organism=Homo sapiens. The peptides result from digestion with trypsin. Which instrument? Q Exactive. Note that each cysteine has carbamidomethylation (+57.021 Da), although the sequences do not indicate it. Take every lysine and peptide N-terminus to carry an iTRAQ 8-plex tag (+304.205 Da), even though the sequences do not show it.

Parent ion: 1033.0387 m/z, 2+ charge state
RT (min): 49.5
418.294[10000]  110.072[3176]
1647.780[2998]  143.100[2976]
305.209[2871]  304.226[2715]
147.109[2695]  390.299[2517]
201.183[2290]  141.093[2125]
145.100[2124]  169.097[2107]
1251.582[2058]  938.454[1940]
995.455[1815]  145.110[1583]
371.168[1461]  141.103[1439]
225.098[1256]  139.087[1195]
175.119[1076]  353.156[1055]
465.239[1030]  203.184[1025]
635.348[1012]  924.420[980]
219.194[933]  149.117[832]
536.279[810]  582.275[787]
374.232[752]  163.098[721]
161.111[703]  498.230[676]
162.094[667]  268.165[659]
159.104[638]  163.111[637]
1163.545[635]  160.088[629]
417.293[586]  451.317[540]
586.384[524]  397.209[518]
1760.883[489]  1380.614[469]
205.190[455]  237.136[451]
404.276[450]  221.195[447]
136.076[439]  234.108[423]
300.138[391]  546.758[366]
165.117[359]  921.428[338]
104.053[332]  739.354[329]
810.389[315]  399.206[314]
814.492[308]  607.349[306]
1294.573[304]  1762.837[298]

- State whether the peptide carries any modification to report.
  Modifications to report: none.

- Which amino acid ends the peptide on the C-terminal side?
  Arginine [R].

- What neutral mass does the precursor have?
  Take the m/z, subtract 1.00728, multiply what remains by 2, and you get 2064.063 Da.

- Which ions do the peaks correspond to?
  136.076 → imm. Y
175.119 → y1
268.165 → int. PAV
305.209 → intact tag
390.299 → a1
397.209 → int. PAVE
418.294 → b1
586.384 → b3
739.354 → y5
810.389 → y6
814.492 → b5
921.428 → y7-17
938.454 → y7
1251.582 → y10
1380.614 → y11
1647.780 → y14

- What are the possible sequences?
  LPAVEPTDQAQYLCR
Probability: 99%